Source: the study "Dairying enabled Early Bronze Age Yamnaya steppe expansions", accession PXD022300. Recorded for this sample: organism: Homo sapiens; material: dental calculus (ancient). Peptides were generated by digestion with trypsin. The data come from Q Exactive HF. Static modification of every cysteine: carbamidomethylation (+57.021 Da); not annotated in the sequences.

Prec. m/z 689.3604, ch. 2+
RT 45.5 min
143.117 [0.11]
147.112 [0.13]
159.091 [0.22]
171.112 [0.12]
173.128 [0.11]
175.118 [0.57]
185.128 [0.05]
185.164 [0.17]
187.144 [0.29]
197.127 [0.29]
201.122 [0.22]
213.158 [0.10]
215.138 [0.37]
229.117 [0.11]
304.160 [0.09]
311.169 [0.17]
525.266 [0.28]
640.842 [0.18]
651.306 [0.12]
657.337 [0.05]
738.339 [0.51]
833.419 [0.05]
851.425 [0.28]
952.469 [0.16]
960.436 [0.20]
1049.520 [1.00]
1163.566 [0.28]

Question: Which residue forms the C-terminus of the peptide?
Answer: Arginine, symbol R.

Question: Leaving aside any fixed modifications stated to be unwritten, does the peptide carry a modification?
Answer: No modifications to list.

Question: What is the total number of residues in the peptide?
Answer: Number of residues: 12.

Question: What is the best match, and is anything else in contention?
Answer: ITNPTLSAFEER, 90%

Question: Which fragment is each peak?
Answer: 173.128 [internal LS-CO]; 175.118 [y1]; 187.144 [a2]; 197.127 [b2-H2O]; 201.122 [internal LS]; 215.138 [b2]; 304.160 [y2]; 311.169 [b3-H2O]; 525.266 [y9²⁺]; 651.306 [y5]; 738.339 [y6]; 833.419 [y7-H2O]; 851.425 [y7]; 952.469 [y8]; 1049.520 [y9]; 1163.566 [y10]

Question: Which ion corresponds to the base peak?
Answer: m/z 1049.520 is identified as y9, representing the last 9 residues (PTLSAFEER), charge 1+.

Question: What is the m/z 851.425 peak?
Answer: You are looking at y7 at m/z 851.425, which corresponds to the last 7 residues (LSAFEER), charge 1+.